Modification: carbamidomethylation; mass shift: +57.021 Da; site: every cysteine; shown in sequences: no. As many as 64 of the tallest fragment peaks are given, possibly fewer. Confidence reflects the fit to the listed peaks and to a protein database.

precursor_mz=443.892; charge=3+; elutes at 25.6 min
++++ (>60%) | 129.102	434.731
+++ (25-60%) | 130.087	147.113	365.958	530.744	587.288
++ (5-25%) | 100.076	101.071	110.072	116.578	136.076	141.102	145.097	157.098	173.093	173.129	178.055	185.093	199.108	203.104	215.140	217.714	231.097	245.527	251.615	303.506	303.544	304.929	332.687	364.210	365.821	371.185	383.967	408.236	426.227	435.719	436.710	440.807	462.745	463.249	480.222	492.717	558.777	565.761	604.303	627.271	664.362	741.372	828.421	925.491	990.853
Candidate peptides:
#1 GVITSMHDEKGR, probability 99%
PTMs: none | Elemental formula: C54H92N18O19S | Matched intensity: 33% | Bond coverage: 6 of 11 | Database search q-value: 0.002 | Measured neutral mass: 1328.654 Da | Order not fixed by the main ion series: G1-V2, D8-R12
What each peak is: {"110.072": "immonium H", "129.102": "a2", "157.098": "b2", "371.185": "y6^2", "436.710": "y7^2", "480.222": "y8^2", "530.744": "y9^2", "587.288": "y10^2", "604.303": "y5", "741.372": "y6"}

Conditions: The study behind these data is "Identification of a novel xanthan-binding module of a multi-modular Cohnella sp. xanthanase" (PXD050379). The sample comes from Cohnella sp. Sample details: strain: 56 VKM B-36720; genome: JAZDQE000000000; material: culture supernatant (secretome); extract: in-gel tryptic digest. Proteins were cut into peptides with trypsin. Spectra from Q Exactive HF, fragmentation method HCD.